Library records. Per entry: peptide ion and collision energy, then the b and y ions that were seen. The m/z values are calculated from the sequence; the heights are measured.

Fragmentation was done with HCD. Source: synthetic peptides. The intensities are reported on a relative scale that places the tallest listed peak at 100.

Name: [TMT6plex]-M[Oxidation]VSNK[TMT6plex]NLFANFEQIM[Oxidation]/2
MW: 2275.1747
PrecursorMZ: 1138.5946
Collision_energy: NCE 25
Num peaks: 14
166.053 4 y1
279.137 14 y2
377.206 4 b1
407.196 7 y3
476.274 4 b2
683.307 7 y5
704.905 7 b8^2
740.423 11 b9^2
868.387 4 y7
870.979 11 b11^2
935.500 29 b12^2
999.530 68 b13^2
1056.072 100 b14^2
1261.734 4 b7

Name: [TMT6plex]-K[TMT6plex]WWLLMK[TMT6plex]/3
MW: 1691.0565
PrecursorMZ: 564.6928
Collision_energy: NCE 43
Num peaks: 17
294.218 47 b1^2
376.276 67 y1
387.257 71 b2^2
480.297 100 b3^2
507.316 76 y2
536.839 61 b4^2
587.428 27 b1
593.381 33 b5^2
620.400 73 y3
658.901 6 b6^2
733.484 41 y4
773.507 12 b2
919.564 18 y5
959.587 10 b3
1072.671 6 b4
1105.643 10 y6
1185.755 4 b5

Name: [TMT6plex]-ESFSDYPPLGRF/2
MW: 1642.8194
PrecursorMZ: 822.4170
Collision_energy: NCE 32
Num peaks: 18
359.213 11 b1
379.209 2 y3
446.245 6 b2
589.346 4 y5
593.313 5 b3
680.345 3 b4
686.398 18 y6
739.878 12 b11^2
795.372 100 b5
849.462 82 y7
958.436 27 b6
964.489 2 y8
1051.521 5 y9
1055.488 3 b7
1198.589 4 y10
1265.625 2 b9
1285.621 9 y11
1322.647 1 b10